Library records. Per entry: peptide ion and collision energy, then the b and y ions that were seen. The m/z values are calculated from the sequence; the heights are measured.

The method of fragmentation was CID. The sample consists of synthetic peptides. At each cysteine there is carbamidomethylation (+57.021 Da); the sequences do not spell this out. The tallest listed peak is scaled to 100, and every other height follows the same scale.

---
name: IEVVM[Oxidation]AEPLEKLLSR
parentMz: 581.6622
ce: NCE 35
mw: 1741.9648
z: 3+
peak_mz: [175.119, 188.121, 243.134, 262.151, 308.711, 342.202, 373.232, 375.235, 441.271, 478.300, 488.319, 542.822, 588.306, 616.414, 651.858, 659.343, 684.876, 701.392, 745.457, 750.926, 784.934, 788.386, 815.448, 858.541, 885.439, 955.594, 998.523, 1084.636, 1127.565, 1155.673, 1255.660, 1302.709, 1368.744, 1401.777]
y: [1, 1, 17, 1, 1, 6, 1, 1, 2, 16, 2, 5, 1, 1, 27, 1, 1, 39, 1, 100, 1, 2, 14, 1, 1, 2, 1, 1, 1, 1, 1, 1, 1, 1]
ion: ["y1", "y3++", "b2", "y2", "y5++", "b3", "y6++", "y3", "b4", "y8++", "y4", "y9++", "b5", "y5", "y11++", "b6", "b12++", "y12++", "y6", "y13++", "b14++", "b7", "y14++", "y7", "b8", "y8", "b9", "y9", "b10", "y10", "b11", "y11", "b12", "y12"]

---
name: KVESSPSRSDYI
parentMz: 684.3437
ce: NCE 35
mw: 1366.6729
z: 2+
peak_mz: [228.171, 295.165, 357.213, 358.185, 410.192, 419.209, 436.235, 444.245, 479.751, 497.224, 506.241, 531.277, 537.265, 618.796, 620.296, 628.330, 653.325, 715.362, 740.357, 837.410, 871.463, 924.442, 958.495, 1011.474, 1073.522, 1140.517, 1236.585, 1239.585]
y: [5, 8, 9, 1, 1, 1, 2, 4, 3, 1, 1, 15, 100, 44, 4, 32, 4, 1, 3, 75, 4, 28, 2, 51, 11, 75, 2, 43]
ion: ["b2", "y2", "b3", "b7++", "y3", "y7++", "b8++", "b4", "b9++", "y4", "y9++", "b5", "b10++", "b11++", "y11++", "b6", "y5", "b7", "y6", "y7", "b8", "y8", "b9", "y9", "b10", "y10", "b11", "y11"]

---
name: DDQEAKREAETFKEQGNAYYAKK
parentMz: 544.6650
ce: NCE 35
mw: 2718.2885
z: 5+
peak_mz: [170.441, 231.061, 248.474, 255.158, 275.208, 286.489, 305.496, 324.818, 336.689, 344.151, 346.245, 348.182, 348.497, 359.120, 372.208, 391.196, 391.511, 425.193, 429.229, 433.895, 457.740, 474.216, 482.917, 486.723, 488.162, 509.308, 516.600, 516.914, 521.769, 522.241, 559.199, 559.929, 586.763, 621.622, 626.307, 637.286, 650.338, 659.636, 672.372, 678.341, 683.315, 687.294, 710.821, 743.409, 774.396, 774.868, 787.733, 792.024, 815.703, 830.419, 838.918, 839.389, 843.396, 857.452, 858.402, 868.761, 874.436, 903.419, 914.473, 931.929, 972.438, 988.951, 1017.008, 1024.469, 1042.532, 1043.475, 1081.055, 1106.001, 1171.574, 1172.518, 1181.095, 1273.566, 1420.634]
y: [1, 4, 1, 8, 3, 1, 1, 1, 13, 1, 19, 1, 1, 2, 7, 1, 1, 2, 2, 3, 6, 2, 2, 7, 8, 100, 18, 18, 52, 52, 15, 6, 22, 14, 5, 10, 6, 21, 54, 88, 30, 4, 16, 8, 9, 9, 2, 4, 4, 4, 2, 4, 1, 1, 2, 1, 1, 3, 1, 1, 1, 1, 1, 3, 1, 1, 1, 1, 1, 1, 1, 1, 1]
ion: ["y4+++", "b2", "y6+++", "y4++", "y2", "y7+++", "y8+++", "b8+++", "y5++", "b6++", "y3", "y9+++", "b9+++", "b3", "y6++", "y10+++", "b10+++", "b11+++", "y7++", "y11+++", "y8++", "b12+++", "y12+++", "b8++", "b4", "y4", "y13+++", "b13+++", "y9++", "b9++", "b5", "b14+++", "b10++", "b16+++", "y16+++", "b11++", "y11++", "b17+++", "y5", "y17+++", "b18+++", "b6", "b12++", "y6", "y13++", "b13++", "y20+++", "b20+++", "b21+++", "y21+++", "y14++", "b14++", "b7", "y7", "b22+++", "y22+++", "y15++", "b15++", "y8", "b16++", "b8", "b17++", "y17++", "b18++", "y9", "b9", "y18++", "b19++", "y10", "b10", "y20++", "b11", "b12"]

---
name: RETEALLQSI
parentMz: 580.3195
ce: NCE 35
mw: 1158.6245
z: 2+
peak_mz: [219.134, 286.151, 294.143, 347.193, 350.685, 387.199, 407.227, 460.277, 471.256, 514.772, 516.241, 573.361, 587.278, 644.398, 700.362, 773.440, 813.446, 874.488, 941.505, 1003.531, 1028.537]
y: [25, 1, 1, 21, 3, 1, 23, 22, 14, 100, 6, 1, 11, 4, 66, 1, 73, 1, 74, 1, 5]
ion: ["y2", "b2", "b5++", "y3", "b6++", "b3", "b7++", "y4", "b8++", "b9++", "b4", "y5", "b5", "y6", "b6", "y7", "b7", "y8", "b8", "y9", "b9"]

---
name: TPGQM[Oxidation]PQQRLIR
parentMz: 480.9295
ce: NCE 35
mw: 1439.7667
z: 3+
peak_mz: [144.605, 175.119, 199.108, 201.147, 256.129, 279.198, 288.203, 343.227, 384.188, 401.287, 407.256, 455.783, 520.751, 529.300, 531.223, 557.388, 577.293, 593.330, 621.840, 628.276, 633.835, 670.367, 685.447, 756.334, 813.505, 884.393, 910.558, 1057.594]
y: [1, 2, 8, 1, 2, 1, 1, 1, 3, 1, 1, 31, 1, 28, 2, 1, 1, 13, 100, 1, 2, 20, 1, 1, 1, 1, 1, 1]
ion: ["y2++", "y1", "b2", "y3++", "b3", "y4++", "y2", "y5++", "b4", "y3", "y6++", "y7++", "b9++", "y8++", "b5", "y4", "b10++", "y9++", "y10++", "b6", "b11++", "y11++", "y5", "b7", "y6", "b8", "y7", "y8"]

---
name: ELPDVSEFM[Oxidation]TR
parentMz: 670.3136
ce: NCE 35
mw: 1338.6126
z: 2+
peak_mz: [243.134, 276.167, 340.187, 350.160, 423.202, 443.210, 455.214, 500.724, 549.250, 554.282, 570.270, 641.314, 699.313, 770.357, 786.345, 885.413, 917.425, 1000.440, 1064.460, 1097.493, 1165.508, 1210.577]
y: [1, 1, 1, 1, 2, 1, 1, 1, 100, 3, 6, 1, 5, 1, 23, 3, 1, 1, 1, 5, 1, 1]
ion: ["b2", "y2", "b3", "y5++", "y3", "y7++", "b4", "y8++", "y9++", "b5", "y4", "b6", "y5", "b7", "y6", "y7", "b8", "y8", "b9", "y9", "b10", "y10"]

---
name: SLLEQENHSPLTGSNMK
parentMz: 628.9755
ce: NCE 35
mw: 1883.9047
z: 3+
peak_mz: [201.123, 240.118, 278.153, 314.207, 319.152, 392.196, 424.221, 443.250, 467.737, 476.230, 479.228, 519.746, 536.250, 536.266, 568.273, 571.309, 593.288, 624.815, 637.297, 657.809, 675.338, 700.351, 703.849, 721.838, 747.365, 750.381, 786.360, 814.394, 842.902, 847.434, 869.907, 899.444, 934.466, 951.453, 1038.485, 1071.525, 1135.538, 1185.568, 1248.622]
y: [5, 1, 1, 5, 1, 1, 4, 4, 1, 1, 4, 3, 25, 25, 4, 7, 9, 1, 14, 8, 15, 2, 2, 17, 2, 10, 42, 1, 100, 7, 3, 1, 1, 1, 3, 1, 1, 1, 1]
ion: ["b2", "y4++", "y2", "b3", "y6++", "y3", "y8++", "b4", "y9++", "b8++", "y4", "b9++", "y5", "y10++", "b10++", "b5", "y11++", "b11++", "y6", "y12++", "b12++", "b6", "b13++", "y13++", "b14++", "y7", "y14++", "b7", "y15++", "y8", "b16++", "y16++", "y9", "b8", "b9", "y10", "b10", "y11", "b11"]

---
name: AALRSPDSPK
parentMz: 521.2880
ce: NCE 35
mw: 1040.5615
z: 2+
peak_mz: [147.113, 244.166, 250.153, 256.166, 272.142, 298.679, 331.198, 356.193, 393.709, 399.709, 412.267, 446.225, 448.235, 450.251, 485.769, 499.299, 543.277, 596.352, 630.309, 711.378, 786.410, 798.410, 895.463, 899.495, 970.532]
y: [1, 17, 1, 1, 1, 1, 55, 1, 1, 2, 8, 1, 4, 3, 3, 6, 2, 1, 8, 100, 2, 43, 2, 2, 1]
ion: ["y1", "y2", "b5++", "b3", "y5++", "b6++", "y3", "b7++", "y7++", "b8++", "b4", "y4", "b9++", "y8++", "y9++", "b5", "y5", "b6", "y6", "b7", "y7", "b8", "b9", "y8", "y9"]

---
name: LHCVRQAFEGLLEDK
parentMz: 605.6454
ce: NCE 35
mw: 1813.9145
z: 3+
peak_mz: [196.095, 206.094, 251.150, 262.140, 309.179, 333.679, 391.182, 402.211, 411.181, 433.227, 504.266, 506.761, 510.249, 511.264, 571.282, 575.293, 599.793, 617.350, 653.344, 656.335, 666.350, 674.372, 702.878, 712.877, 777.398, 782.893, 794.409, 803.415, 834.912, 851.422, 865.446, 950.483, 1012.515, 1021.520, 1149.579, 1198.579, 1311.663, 1424.747]
y: [1, 1, 11, 5, 1, 1, 1, 2, 3, 3, 2, 3, 1, 1, 9, 1, 8, 1, 4, 6, 1, 5, 12, 4, 13, 100, 1, 5, 5, 7, 1, 3, 1, 1, 1, 1, 1, 1]
ion: ["y3++", "b3++", "b2", "y2", "y5++", "b5++", "y3", "y7++", "b3", "b7++", "y4", "b8++", "b4", "y9++", "b9++", "y10++", "b10++", "y5", "y11++", "b11++", "b5", "y6", "y12++", "b12++", "b13++", "y13++", "b6", "y7", "b14++", "y14++", "b7", "y8", "b8", "y9", "y10", "b10", "b11", "b12"]

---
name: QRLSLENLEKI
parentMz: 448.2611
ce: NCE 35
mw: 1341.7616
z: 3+
peak_mz: [132.102, 143.087, 195.123, 199.629, 243.145, 251.665, 260.197, 299.687, 308.687, 364.208, 373.208, 389.239, 398.251, 421.230, 429.750, 473.266, 477.772, 485.283, 502.324, 529.808, 542.293, 598.367, 606.341, 616.366, 727.410, 745.409, 841.453, 858.493, 945.525, 954.537, 1058.609, 1083.579]
y: [8, 1, 1, 2, 12, 6, 25, 20, 28, 83, 16, 84, 13, 66, 9, 1, 44, 20, 45, 4, 26, 47, 89, 100, 32, 15, 8, 1, 1, 2, 1, 7]
ion: ["y1", "b2++", "y3++", "b3++", "b4++", "y4++", "y2", "b5++", "y5++", "b6++", "y6++", "y3", "b3", "b7++", "y7++", "y8++", "b8++", "b4", "y4", "y9++", "b9++", "b5", "b10++", "y5", "b6", "y6", "b7", "y7", "y8", "b8", "y9", "b9"]

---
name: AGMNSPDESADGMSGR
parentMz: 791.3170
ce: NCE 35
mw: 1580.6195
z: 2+
peak_mz: [232.140, 319.172, 390.669, 450.213, 461.181, 507.234, 512.704, 561.230, 604.746, 622.261, 661.768, 673.261, 693.298, 727.288, 755.798, 780.331, 802.304, 909.373, 960.373, 1024.400, 1075.400, 1121.453, 1132.421, 1208.485, 1263.462, 1322.528, 1350.494, 1407.515]
y: [4, 14, 2, 3, 10, 20, 1, 7, 1, 14, 7, 8, 11, 23, 11, 32, 2, 11, 3, 8, 15, 100, 1, 23, 9, 4, 2, 1]
ion: ["y2", "y3", "y8++", "y4", "b5", "y5", "y10++", "y11++", "y12++", "y6", "y13++", "b7", "y7", "y14++", "y15++", "y8", "b8", "y9", "b10", "y10", "b11", "y11", "b12", "y12", "b13", "y13", "b14", "b15"]

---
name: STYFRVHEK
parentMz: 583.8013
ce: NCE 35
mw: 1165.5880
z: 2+
peak_mz: [189.087, 276.155, 328.164, 352.150, 408.230, 413.214, 446.227, 489.761, 499.219, 510.749, 512.283, 540.285, 655.320, 668.384, 754.388, 815.452, 891.447, 978.516, 1020.490, 1079.563]
y: [5, 19, 1, 5, 11, 16, 30, 62, 2, 100, 14, 18, 29, 16, 32, 31, 92, 24, 54, 1]
ion: ["b2", "y2", "b5++", "b3", "y6++", "y3", "b7++", "y7++", "b4", "b8++", "y4", "y8++", "b5", "y5", "b6", "y6", "b7", "y7", "b8", "y8"]